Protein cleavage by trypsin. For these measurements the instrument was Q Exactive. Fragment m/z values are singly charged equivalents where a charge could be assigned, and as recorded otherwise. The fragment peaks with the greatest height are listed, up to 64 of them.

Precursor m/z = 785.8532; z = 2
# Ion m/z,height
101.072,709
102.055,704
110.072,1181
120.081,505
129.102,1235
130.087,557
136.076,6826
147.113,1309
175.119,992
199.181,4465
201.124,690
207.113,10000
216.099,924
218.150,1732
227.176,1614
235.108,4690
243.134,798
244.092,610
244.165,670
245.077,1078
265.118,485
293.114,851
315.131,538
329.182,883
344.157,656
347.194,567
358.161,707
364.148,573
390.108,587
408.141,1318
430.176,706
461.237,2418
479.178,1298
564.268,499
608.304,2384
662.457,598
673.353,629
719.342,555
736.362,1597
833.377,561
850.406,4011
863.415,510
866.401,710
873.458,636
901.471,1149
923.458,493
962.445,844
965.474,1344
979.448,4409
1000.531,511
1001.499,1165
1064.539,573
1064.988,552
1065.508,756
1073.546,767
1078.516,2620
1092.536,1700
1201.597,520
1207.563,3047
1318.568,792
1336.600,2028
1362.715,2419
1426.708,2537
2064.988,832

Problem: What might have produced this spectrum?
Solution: {"AYEDLENQFNEAK": "very strong, 99%"}

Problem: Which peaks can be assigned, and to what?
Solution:
m/z 147.11: y1
m/z 218.15: y2
m/z 347.19: y3
m/z 461.24: y4
m/z 608.30: y5
m/z 736.36: y6
m/z 850.41: y7
m/z 979.45: y8
m/z 1092.54: y9
m/z 1207.56: y10
m/z 1336.60: y11
m/z 235.11: b2
m/z 364.15: b3
m/z 479.18: b4
m/z 129.10: y1-H2O
m/z 130.09: y1-NH3
m/z 201.12: y2-NH3
m/z 329.18: y3-H2O
m/z 719.34: y6-NH3
m/z 833.38: y7-NH3
m/z 207.11: a2
m/z 216.10: internal-EN-CO
m/z 243.13: internal-LE
m/z 244.09: internal-EN
m/z 245.08: internal-ED
m/z 265.12: internal-YE-CO
m/z 293.11: internal-YE
m/z 315.13: internal-NEA
m/z 358.16: internal-EDL
m/z 408.14: internal-YED
m/z 101.07: imm Q
m/z 102.06: imm E
m/z 120.08: imm F
m/z 136.08: imm Y

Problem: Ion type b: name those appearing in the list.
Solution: b2, b3 and b4.

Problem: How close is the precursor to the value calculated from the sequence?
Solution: That is an error of -1.8 ppm, since the calculated m/z is 785.8546.

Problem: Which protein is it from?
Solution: Uncharacterized protein (Tb11.01.2310, Q383M5), residues 180 to 192.